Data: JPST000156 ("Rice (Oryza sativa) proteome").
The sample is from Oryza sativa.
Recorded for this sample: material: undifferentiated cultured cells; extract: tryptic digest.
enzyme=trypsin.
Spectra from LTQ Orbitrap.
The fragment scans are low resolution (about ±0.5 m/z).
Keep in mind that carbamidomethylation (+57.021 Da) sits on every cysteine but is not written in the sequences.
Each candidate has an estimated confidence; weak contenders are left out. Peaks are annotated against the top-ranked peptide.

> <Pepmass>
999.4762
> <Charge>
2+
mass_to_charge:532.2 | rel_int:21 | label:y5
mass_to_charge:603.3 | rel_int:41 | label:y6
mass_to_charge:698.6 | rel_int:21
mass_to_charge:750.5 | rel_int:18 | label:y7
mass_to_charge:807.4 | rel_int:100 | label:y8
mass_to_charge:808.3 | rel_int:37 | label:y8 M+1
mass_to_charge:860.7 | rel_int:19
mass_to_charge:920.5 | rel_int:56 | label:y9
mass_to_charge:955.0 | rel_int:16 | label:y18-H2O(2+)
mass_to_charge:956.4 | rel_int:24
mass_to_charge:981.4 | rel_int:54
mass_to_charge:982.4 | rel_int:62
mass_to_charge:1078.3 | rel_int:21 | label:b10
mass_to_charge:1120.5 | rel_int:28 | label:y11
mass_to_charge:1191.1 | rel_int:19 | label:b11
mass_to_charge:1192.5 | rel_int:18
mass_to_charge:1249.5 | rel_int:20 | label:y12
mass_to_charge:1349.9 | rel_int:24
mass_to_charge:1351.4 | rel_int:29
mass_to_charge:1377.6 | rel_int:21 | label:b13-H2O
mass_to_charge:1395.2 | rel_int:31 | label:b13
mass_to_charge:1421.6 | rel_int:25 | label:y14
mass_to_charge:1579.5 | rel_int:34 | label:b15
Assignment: AFDNEATEEALGFAISNAK (99%)
Mods: none
Molecular formula: C87H132N22O32
Precursor mass error: +0.0 ppm
Share of listed intensity explained: 66%
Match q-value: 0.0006
From protein: Pyruvate kinase (Os01g0276700, A0A0N7KCR5)
Location: 463-481
Organism: Oryza sativa
Residues whose order the peaks leave open: A1-E5, A6-T7, E9-A10, S16-K19